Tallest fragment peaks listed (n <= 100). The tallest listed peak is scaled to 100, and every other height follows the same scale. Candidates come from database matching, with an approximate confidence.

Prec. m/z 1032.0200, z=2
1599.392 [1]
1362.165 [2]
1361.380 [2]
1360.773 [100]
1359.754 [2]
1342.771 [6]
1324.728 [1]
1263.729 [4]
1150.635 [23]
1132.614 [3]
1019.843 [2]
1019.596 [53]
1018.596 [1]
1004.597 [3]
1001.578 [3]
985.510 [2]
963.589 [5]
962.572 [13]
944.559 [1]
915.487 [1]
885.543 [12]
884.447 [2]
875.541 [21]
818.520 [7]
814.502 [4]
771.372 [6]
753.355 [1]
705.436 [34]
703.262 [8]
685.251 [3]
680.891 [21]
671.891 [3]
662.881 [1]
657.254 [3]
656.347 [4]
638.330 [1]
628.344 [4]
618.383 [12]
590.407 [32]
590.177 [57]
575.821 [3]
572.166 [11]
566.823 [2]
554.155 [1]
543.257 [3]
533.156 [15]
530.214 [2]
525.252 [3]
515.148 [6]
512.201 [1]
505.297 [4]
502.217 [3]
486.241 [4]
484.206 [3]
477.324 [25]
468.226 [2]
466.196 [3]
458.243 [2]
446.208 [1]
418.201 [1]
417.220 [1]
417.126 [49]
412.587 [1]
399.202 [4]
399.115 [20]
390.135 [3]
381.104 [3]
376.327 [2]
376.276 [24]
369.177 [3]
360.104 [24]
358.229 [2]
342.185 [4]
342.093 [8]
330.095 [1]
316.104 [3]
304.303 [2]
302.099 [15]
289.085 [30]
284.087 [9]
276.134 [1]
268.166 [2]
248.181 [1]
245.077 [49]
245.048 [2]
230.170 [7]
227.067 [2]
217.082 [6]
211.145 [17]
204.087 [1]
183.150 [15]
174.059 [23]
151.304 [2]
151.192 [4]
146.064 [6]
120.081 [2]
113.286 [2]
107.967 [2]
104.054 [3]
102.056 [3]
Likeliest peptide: (ac)-MDEDGLPLMGSGIDLTK(tmt) (confident)
Formula: C85[13C]4H148N19[15N]O31S2
Monoisotopic mass: 2062.0165 Da
Error: +4.3 ppm
Intensity explained: 82%
Cleavages seen: 15 of 16
Peak labels:
- y1, 376.28
- y2, 477.32
- y3, 590.41
- y4, 705.44
- y5, 818.52
- y6, 875.54
- y7, 962.57
- y8, 1019.60
- y9, 1150.64
- y9^2, 575.82
- y10, 1263.73
- y11, 1360.77
- y11^2, 680.89
- b1, 174.06
- b2, 289.09
- b4, 533.16
- b5, 590.18
- b6, 703.26
- y7-18, 944.56
- y8-18, 1001.58
- y11-18, 1342.77
- y11-18^2, 671.89
- b4-18, 515.15
- b5-18, 572.17
- b6-18, 685.25
- a1, 146.06
- a3, 390.14
- internal LP-28, 183.15
- internal LP, 211.15
- internal DE-28, 217.08
- internal DE-18, 227.07
- internal DE, 245.08
- internal GLP, 268.17
- internal EDG-18, 284.09
- internal EDG, 302.10
- internal DED-18, 342.09
- internal PLM, 342.19
- internal DED, 360.10
- internal DEDG, 417.13
- internal PLMGS, 486.24
- internal PLMGSG, 543.26
- imm. E, 102.06
- imm. M, 104.05
- tag ion, 230.17

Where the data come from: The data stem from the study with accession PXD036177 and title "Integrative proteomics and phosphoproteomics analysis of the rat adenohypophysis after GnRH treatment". In terms of species, the sample is from Rattus norvegicus. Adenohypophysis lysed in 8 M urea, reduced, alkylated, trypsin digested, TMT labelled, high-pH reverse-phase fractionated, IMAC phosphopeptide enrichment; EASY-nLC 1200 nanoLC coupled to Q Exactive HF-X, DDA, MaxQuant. Protease for the digest: trypsin. Which fragmentation method? HCD.